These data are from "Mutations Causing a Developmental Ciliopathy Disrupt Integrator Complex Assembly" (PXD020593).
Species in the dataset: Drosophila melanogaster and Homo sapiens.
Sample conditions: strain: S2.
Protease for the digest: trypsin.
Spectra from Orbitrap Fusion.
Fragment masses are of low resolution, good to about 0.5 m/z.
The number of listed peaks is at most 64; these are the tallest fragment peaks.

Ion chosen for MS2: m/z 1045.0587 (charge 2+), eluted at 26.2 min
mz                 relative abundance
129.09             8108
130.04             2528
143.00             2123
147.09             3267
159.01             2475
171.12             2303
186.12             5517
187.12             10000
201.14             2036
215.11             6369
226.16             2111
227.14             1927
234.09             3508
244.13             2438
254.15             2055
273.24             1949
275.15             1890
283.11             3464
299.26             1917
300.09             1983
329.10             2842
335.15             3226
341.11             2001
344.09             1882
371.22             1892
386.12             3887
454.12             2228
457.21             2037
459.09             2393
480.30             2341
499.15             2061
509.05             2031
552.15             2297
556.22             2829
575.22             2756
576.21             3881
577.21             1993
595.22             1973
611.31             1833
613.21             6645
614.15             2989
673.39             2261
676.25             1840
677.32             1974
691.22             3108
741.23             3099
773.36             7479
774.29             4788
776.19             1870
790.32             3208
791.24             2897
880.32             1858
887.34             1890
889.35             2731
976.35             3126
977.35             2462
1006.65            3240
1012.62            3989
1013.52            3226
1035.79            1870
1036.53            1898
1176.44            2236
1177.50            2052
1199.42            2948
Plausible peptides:
1. LSGQLASQQSLSVVDGALTSK	99%
Modified residues: none
Molecular formula: C88H153N25O33
Monoisotopic mass: 2088.1063 Da
Bonds covered: 12 of 20
Observed mass: 2088.103 Da
Peak labels:
- 129.09: y1-H2O
- 773.36: y8-NH3
- 774.29: y8-NH3 isotope
- 386.12: b4
- 576.21: y6
- 234.09: y2
- 147.09: y1
- 335.15: y3
- 790.32: y8
- 976.35: y10
- 691.22: y7
- 889.35: y9
- 977.35: y10 isotope
- 552.15: b6-H2O
- 1176.44: y12
- 499.15: b5
- 1177.50: y12 isotope
- 201.14: b2